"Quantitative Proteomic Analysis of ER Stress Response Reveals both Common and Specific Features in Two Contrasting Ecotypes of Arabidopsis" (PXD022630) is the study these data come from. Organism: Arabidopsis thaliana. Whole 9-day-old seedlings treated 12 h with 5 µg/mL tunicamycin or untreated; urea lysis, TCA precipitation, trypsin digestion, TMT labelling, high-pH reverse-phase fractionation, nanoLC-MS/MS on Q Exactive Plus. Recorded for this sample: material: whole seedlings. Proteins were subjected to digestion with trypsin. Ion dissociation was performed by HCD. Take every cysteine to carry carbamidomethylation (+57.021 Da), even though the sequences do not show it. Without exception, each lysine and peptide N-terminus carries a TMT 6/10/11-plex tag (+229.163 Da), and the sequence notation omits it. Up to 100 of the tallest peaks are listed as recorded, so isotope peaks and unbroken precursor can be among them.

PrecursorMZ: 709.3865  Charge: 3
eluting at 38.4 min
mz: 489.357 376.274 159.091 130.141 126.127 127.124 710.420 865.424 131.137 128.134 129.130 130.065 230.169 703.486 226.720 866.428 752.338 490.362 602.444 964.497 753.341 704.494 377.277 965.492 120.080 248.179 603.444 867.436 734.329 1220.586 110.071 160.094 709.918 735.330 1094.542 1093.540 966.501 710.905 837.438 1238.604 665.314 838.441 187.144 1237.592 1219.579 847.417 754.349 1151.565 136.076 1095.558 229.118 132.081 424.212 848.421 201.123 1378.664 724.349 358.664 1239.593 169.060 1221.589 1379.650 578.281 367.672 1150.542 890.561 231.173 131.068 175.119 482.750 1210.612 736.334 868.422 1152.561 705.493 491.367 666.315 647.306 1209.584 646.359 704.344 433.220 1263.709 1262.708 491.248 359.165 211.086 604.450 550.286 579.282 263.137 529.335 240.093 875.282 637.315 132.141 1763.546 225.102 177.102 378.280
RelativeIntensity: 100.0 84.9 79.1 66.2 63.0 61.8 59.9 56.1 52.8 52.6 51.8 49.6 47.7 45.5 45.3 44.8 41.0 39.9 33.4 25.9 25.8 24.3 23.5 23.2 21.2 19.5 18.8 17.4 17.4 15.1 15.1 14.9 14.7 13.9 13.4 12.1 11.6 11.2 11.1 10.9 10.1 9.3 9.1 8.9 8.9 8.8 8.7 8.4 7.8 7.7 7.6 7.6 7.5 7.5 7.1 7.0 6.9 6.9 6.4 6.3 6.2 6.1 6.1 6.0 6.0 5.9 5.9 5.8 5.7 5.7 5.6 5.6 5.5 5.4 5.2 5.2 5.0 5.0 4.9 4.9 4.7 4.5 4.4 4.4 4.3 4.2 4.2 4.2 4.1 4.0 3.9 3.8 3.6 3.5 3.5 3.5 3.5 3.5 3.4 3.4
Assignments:
y1	376.274
y2	489.357
y3	602.444
y4	703.486
b2	491.248
b3	578.281
b4	665.314
b5	752.338
b6	865.424
b7	964.497
b8	1093.540
b9	1150.542
b10	1237.592
b4-18	647.306
b5-18	734.329
b6-18	847.417
b10-18	1219.579
a3	550.286
a4	637.315
a5	724.349
a6	837.438
a10	1209.584
internal SL	201.123
internal VE	229.118
immonium W	159.091
tag ion	230.169
tag reporter	126.127
tag reporter	127.124
tag reporter	128.134
tag reporter	129.130
tag reporter	130.141
tag reporter	131.137
tag reporter iso1	132.141
immonium W iso1	160.094
tag ion iso1	231.173
y1 iso1	377.277
y1 iso2	378.280
y2 iso1	490.362
y2 iso2	491.367
b3 iso1	579.282
y3 iso1	603.444
y3 iso2	604.450
b4 iso1	666.315
y4 iso1	704.494
y4 iso2	705.493
b5-18 iso1	735.330
b5-18 iso2	736.334
b5 iso1	753.341
b5 iso2	754.349
a6 iso1	838.441
b6-18 iso1	848.421
b6 iso1	866.428
b6 iso2	867.436
b7 iso1	965.492
b7 iso2	966.501
b8 iso1	1094.542
b8 iso2	1095.558
b10 iso1	1238.604
b10 iso2	1239.593
Best candidate: TCSSSLVEGSWTILK
Confidence: very high
Mods: only the fixed ones
Chemical formula: C88[13C]8H158N20[15N]2O29S
Calculated monoisotopic mass: 2125.1495 Da
Precursor error: -5.6 ppm
Explained intensity: 76%
Bonds covered: 13 of 14
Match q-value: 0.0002
Precursor neutral mass: 2125.138 Da
Order not shown by the fragments: T1-C2